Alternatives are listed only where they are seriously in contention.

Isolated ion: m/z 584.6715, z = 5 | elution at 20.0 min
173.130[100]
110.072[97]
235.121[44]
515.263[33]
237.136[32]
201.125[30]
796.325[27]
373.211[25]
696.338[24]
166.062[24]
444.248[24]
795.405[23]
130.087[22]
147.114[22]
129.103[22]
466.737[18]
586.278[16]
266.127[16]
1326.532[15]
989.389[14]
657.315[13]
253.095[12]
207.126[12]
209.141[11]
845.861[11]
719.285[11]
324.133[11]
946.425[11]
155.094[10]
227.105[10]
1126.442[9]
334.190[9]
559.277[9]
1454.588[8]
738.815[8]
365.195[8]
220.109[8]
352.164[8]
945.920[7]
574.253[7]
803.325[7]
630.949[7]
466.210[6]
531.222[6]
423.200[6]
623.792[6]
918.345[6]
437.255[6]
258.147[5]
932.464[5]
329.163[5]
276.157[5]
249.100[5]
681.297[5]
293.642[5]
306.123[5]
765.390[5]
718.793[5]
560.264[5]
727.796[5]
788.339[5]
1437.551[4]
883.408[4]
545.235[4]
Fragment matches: 110.072 (imm. H), 129.103 (y1-H2O+), 130.087 (y1-NH3+), 147.114 (y1+), 173.130 (a2+), 201.125 (b2+), 207.126 (int PH-CO), 209.141 (int VH-CO), 227.105 (int PE), 235.121 (int PH), 237.136 (int VH), 253.095 (int HD), 258.147 (y2-H2O+), 266.127 (int HQ), 276.157 (y2+), 324.133 (int HAD), 334.190 (int PHV), 352.164 (int VHD), 365.195 (int VHQ), 373.211 (y3+), 423.200 (int VHDA), 437.255 (b4+), 444.248 (y4+), 466.210 (int HQAE), 466.737 (y8++), 515.263 (y9++), 559.277 (y5+), 586.278 (int PHVHD), 630.949 (b17+++), 657.315 (int PHVHDA), 696.338 (y6+), 765.390 (b7+), 795.405 (y7+), 932.464 (y8+), 945.920 (b17++), 946.425 (b17++ iso1)
Best hit: SLVHQAEHADRSDVDDDPHVHDAPEK
Confidence: very likely
Error: +1.1 ppm | Matched intensity: 75% | Measured neutral mass: 2918.321 Da | Residues whose order the peaks leave open: S1-L2, V3-H4, Q5-E7, H8-D17

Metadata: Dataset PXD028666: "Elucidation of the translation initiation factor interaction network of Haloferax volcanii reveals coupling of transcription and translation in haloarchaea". Biological source: Haloferax volcanii. Recorded for this sample: material: cytoplasmic extract, nickel affinity eluate; extract: His6-tag co-affinity isolation, tryptic digest. The enzyme used for digestion was trypsin. MS/MS on LTQ Orbitrap Velos, fragmentation by HCD.